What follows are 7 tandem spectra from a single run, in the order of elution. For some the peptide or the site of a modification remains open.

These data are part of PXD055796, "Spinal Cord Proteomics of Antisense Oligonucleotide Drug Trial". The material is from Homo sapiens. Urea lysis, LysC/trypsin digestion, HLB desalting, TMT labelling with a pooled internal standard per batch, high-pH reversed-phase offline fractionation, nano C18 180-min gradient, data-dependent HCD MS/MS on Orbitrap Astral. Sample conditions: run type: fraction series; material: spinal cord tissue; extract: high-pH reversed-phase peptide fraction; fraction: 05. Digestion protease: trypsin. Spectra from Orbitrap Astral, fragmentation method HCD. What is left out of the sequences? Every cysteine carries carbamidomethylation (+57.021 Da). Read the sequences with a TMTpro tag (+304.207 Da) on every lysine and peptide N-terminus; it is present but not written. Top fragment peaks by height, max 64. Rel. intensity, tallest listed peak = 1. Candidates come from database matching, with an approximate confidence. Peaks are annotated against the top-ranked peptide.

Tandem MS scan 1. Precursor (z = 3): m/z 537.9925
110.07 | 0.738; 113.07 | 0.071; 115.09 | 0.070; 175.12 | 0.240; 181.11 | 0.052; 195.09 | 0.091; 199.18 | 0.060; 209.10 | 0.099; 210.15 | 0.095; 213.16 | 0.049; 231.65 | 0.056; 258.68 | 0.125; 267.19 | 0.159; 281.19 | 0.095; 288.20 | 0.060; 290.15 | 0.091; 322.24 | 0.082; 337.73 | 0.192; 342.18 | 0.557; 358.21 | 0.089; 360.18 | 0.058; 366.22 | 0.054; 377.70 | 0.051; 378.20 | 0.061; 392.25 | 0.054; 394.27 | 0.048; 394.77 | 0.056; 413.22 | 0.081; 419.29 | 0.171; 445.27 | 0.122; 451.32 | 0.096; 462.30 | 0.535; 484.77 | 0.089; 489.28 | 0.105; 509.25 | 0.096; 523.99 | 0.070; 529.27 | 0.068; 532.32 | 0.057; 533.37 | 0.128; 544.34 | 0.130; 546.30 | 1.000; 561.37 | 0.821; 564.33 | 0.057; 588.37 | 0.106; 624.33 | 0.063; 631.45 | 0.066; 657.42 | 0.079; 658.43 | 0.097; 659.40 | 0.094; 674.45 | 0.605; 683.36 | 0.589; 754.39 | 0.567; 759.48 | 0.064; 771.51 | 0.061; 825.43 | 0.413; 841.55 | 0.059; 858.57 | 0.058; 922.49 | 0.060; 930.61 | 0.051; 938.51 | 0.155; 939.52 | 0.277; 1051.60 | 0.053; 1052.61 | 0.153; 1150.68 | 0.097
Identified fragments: 175.12 [y1 +R], 288.20 [y2 +L], 489.28 [y4 +NS], 546.30 [y5 +G], 683.36 [y6 +H], 342.18 [y6++], 754.39 [y7 +A], 377.70 [y7++], 825.43 [y8 +A], 413.22 [y8++], 938.51 [y9 +I], 1051.60 [y10 +L], 1150.68 [y11 +V], 462.30 [b1 +R(cit)], 231.65 [b1++], 561.37 [b2 +V], 281.19 [b2++], 674.45 [b3 +L], 337.73 [b3++], 394.27 [b4++ +I], 858.57 [b5 +A], 358.21 [y3-NH3], 529.27 [y5-NH3], 544.34 [b2-NH3], 657.42 [b3-NH3], 841.55 [b5-NH3], 533.37 [a2], 532.32 [precursor-NH3+++], 181.11 [internal-AH-CO], 195.09 [internal-HG], 209.10 [internal-AH], 213.16 [internal-VL], 110.07 [imm. H]
Best hit: R(cit)VLIAAHGNSLR (highly likely)

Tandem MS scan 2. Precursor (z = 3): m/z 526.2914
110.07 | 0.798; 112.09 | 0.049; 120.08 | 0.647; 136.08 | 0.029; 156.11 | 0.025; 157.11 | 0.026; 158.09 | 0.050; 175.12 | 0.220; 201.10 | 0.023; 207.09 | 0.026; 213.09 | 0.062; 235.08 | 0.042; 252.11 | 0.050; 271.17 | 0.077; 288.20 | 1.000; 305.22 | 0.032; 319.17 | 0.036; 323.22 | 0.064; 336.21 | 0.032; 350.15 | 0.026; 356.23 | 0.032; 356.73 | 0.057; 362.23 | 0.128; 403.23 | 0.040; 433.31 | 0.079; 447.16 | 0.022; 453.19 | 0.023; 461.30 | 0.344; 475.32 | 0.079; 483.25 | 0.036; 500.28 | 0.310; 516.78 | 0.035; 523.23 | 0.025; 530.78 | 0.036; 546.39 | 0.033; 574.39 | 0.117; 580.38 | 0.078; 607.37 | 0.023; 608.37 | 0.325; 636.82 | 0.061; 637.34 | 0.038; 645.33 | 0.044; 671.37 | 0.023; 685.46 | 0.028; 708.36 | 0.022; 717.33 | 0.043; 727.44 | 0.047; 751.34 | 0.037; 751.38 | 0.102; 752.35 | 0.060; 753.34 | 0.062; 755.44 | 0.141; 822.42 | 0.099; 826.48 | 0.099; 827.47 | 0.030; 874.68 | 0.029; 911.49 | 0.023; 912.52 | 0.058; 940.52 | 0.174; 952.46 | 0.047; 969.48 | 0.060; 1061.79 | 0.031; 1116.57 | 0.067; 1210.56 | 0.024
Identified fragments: 175.12 [y1 +R], 288.20 [y2 +L], 403.23 [y3 +D], 500.28 [y4 +P], 637.34 [y5 +H], 319.17 [y5++], 751.38 [y6 +N], 822.42 [y7 +A], 969.48 [y8 +F], 1116.57 [y9 +F], 362.23 [b1 +G], 461.30 [b2 +V], 608.37 [b3 +F], 755.44 [b4 +F], 826.48 [b5 +A], 940.52 [b6 +N], 645.33 [b9++ +HPD], 157.11 [y1-H2O], 158.09 [y1-NH3], 271.17 [y2-NH3], 483.25 [y4-NH3], 952.46 [y8-NH3], 530.78 [b7-NH3++], 636.82 [b9-NH3++], 580.38 [a3], 727.44 [a4], 912.52 [a6], 213.09 [internal-PD], 252.11 [internal-NH], 350.15 [internal-HPD], 110.07 [imm. H], 112.09 [imm. R-NH3], 120.08 [imm. F]
Best hit: GVFFANHPDLR (almost certain)

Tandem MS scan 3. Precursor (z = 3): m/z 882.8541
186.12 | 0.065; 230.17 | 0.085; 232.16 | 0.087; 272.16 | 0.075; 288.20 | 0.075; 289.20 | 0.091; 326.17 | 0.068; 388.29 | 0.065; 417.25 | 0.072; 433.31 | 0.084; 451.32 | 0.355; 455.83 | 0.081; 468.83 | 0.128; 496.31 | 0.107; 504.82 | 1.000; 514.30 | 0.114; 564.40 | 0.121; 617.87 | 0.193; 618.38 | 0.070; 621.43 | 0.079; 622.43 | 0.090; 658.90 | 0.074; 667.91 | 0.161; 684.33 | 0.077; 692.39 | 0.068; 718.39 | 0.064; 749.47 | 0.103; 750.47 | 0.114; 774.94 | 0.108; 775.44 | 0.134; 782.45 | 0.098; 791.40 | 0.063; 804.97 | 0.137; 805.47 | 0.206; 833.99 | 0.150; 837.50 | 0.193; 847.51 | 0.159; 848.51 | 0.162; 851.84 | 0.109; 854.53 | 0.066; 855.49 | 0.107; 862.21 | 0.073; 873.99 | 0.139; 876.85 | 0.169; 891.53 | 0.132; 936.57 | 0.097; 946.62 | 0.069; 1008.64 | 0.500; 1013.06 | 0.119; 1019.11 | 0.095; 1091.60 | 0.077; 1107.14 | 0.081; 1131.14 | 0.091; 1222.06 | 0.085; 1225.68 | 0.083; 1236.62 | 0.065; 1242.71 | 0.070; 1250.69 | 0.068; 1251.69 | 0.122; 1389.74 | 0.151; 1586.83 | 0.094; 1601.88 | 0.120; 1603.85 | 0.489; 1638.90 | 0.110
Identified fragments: 451.32 [y1 +K], 564.40 [y2 +L], 621.43 [y3 +G], 750.47 [y4 +E], 837.50 [y5 +S], 936.57 [y6 +V], 1008.64 [b3 +RKD], 504.82 [b3++], 617.87 [b5++ +PE], 804.97 [b8++ +VFQ], 855.49 [b9++ +T], 1013.06 [b12++ +VSE], 496.31 [b3-NH3++], 658.90 [b6-NH3++], 433.31 [a1], 876.85 [precursor-NH3+++], 622.43 [y3 13C], 805.47 [b8++ 13C]
Best hit: RKDPEVFQTVSEGLK via the M+1 peak (almost certain)

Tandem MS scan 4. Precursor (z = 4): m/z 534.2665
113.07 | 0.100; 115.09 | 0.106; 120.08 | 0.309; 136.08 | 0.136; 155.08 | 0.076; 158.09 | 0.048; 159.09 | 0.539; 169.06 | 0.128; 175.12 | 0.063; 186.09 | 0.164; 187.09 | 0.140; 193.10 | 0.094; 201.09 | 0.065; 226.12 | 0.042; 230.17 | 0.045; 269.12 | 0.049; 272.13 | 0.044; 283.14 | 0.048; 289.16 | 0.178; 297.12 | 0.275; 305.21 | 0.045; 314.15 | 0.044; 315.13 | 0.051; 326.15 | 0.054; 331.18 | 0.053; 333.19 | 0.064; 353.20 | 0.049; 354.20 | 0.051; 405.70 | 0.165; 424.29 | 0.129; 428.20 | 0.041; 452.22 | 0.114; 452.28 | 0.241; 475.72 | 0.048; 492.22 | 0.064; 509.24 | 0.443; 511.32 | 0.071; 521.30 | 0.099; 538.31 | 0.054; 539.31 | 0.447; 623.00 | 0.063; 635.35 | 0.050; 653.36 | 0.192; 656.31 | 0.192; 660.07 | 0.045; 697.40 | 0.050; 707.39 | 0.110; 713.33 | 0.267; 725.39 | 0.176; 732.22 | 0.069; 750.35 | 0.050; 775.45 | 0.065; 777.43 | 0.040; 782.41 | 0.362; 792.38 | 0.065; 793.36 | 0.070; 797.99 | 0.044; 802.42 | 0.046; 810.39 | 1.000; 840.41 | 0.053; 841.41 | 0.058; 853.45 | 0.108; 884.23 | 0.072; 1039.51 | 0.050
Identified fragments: 175.12 [y1 +R], 289.16 [y3 +GG], 452.22 [y4 +Y], 509.24 [y5 +G], 656.31 [y6 +F], 713.33 [y7 +G], 810.39 [y8 +P], 405.70 [y8++], 452.28 [b1 +F], 539.31 [b2 +S], 725.39 [b3 +W], 782.41 [b4 +G], 853.45 [b5 +A], 1039.51 [b7 +EG], 158.09 [y1-NH3], 272.13 [y3-NH3], 793.36 [y8-NH3], 521.30 [b2-H2O], 707.39 [b3-H2O], 424.29 [a1], 511.32 [a2], 697.40 [a3], 155.08 [internal-PG], 201.09 [internal-AE], 315.13 [internal-GAEG], 120.08 [imm. F], 136.08 [imm. Y], 159.09 [imm. W], 305.21 [tag ion]
Best hit: FSWGAEGQ(deam)RPGFGYGGR (highly likely)

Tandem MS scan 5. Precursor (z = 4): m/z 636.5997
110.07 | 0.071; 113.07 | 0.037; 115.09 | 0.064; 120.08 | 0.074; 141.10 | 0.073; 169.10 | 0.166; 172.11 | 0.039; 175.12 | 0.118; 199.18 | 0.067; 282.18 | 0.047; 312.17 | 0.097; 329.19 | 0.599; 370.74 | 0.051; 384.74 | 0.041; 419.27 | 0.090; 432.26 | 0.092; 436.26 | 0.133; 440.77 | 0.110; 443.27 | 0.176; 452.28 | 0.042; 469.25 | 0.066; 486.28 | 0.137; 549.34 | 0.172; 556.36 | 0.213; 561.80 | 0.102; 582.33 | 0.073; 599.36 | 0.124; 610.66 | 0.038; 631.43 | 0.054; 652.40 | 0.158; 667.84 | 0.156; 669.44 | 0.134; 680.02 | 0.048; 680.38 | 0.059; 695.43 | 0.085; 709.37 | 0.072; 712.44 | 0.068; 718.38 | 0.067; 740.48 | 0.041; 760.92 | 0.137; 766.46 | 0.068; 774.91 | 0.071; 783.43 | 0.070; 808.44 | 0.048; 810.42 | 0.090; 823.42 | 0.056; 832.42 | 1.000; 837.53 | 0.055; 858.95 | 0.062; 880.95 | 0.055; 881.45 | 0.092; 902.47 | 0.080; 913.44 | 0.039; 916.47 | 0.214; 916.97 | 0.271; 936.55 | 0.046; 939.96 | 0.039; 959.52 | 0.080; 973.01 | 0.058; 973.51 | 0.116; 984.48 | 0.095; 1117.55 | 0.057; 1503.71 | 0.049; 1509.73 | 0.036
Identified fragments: 175.12 [y1 +R], 329.19 [y3 +PG], 486.28 [y4 +R(cit)], 599.36 [y5 +L], 712.44 [y6 +L], 440.77 [y8++ +PA], 436.26 [b1 +M], 549.34 [b2 +I], 680.38 [b3 +M], 561.80 [b7++], 667.84 [b9++ +PD], 718.38 [b10++ +T], 774.91 [b11++ +L], 832.42 [b12++ +D], 880.95 [b13++ +P], 916.47 [b14++ +A], 973.01 [b15++ +L], 312.17 [y3-NH3], 469.25 [y4-NH3], 582.33 [y5-NH3], 695.43 [y6-NH3], 766.46 [y7-NH3], 432.26 [y8-NH3++], 709.37 [b10-H2O++], 823.42 [b12-H2O++], 141.10 [internal-PA-CO], 169.10 [internal-PA], 282.18 [internal-PAL], 881.45 [b13++ 13C], 916.97 [b14++ 13C], 973.51 [b15++ 13C]
Best hit: MIMATNRPDTLDPALLR(cit)PGR (highly likely)

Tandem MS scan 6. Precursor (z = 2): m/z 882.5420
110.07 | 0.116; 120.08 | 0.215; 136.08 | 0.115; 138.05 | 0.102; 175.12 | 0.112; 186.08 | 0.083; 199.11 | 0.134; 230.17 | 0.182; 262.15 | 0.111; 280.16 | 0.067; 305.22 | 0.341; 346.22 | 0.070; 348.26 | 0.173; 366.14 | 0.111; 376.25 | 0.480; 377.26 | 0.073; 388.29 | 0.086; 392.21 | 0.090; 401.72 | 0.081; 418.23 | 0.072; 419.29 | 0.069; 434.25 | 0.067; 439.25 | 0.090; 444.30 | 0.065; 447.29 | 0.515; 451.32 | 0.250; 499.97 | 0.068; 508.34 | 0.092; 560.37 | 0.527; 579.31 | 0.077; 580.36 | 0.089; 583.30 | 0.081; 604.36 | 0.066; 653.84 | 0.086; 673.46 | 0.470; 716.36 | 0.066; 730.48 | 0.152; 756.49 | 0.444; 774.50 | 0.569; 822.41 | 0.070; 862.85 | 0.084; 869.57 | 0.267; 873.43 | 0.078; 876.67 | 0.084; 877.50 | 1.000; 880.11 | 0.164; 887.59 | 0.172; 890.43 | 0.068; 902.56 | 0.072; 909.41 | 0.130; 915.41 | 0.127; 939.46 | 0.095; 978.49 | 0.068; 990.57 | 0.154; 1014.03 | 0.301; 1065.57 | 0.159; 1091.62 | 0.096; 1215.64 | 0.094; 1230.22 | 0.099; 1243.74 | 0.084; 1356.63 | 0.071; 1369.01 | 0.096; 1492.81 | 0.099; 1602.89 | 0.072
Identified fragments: 451.32 [y1 +K], 580.36 [y2 +E], 877.50 [y5 +PEA], 439.25 [y5++], 990.57 [y6 +I], 1091.62 [y7 +T], 376.25 [b1 +A], 447.29 [b2 +A], 560.37 [b3 +L], 673.46 [b4 +L], 774.50 [b5 +T], 887.59 [b6 +I], 756.49 [b5-H2O], 869.57 [b6-H2O], 348.26 [a1], 419.29 [a2], 305.22 [tag ion]
Best hit: AALLTIPEAEK (almost certain)

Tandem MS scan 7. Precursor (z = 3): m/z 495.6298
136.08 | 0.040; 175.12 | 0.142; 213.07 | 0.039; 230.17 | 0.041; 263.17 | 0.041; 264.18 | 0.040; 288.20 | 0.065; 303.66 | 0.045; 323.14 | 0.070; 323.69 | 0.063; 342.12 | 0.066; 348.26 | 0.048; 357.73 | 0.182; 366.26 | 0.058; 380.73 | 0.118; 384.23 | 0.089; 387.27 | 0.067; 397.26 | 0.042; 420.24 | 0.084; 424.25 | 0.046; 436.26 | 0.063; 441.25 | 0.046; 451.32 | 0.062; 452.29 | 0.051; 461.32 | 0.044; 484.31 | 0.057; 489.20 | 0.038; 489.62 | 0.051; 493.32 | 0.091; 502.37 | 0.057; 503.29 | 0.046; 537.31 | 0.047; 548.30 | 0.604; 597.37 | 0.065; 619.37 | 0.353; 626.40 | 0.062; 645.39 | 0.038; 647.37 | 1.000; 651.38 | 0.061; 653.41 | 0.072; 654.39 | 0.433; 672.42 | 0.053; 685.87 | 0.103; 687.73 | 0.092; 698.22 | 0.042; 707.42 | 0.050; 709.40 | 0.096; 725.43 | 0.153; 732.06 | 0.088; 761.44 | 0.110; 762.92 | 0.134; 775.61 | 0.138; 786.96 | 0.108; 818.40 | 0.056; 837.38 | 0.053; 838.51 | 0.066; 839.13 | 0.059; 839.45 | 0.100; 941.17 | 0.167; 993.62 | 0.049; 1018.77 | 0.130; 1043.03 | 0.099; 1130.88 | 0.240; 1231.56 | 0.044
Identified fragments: 175.12 [y1 +R], 288.20 [y2 +L], 387.27 [y3 +V], 597.37 [y5 +LN(-nh3)], 654.39 [y6 +G], 725.43 [y7 +A], 838.51 [y8 +I], 420.24 [b1 +D], 548.30 [b3 +AG], 647.37 [b4 +V], 619.37 [a4], 489.62 [precursor-H2O+++]
Best hit: DAGVIAGLN(-nh3)VLR (more likely than not)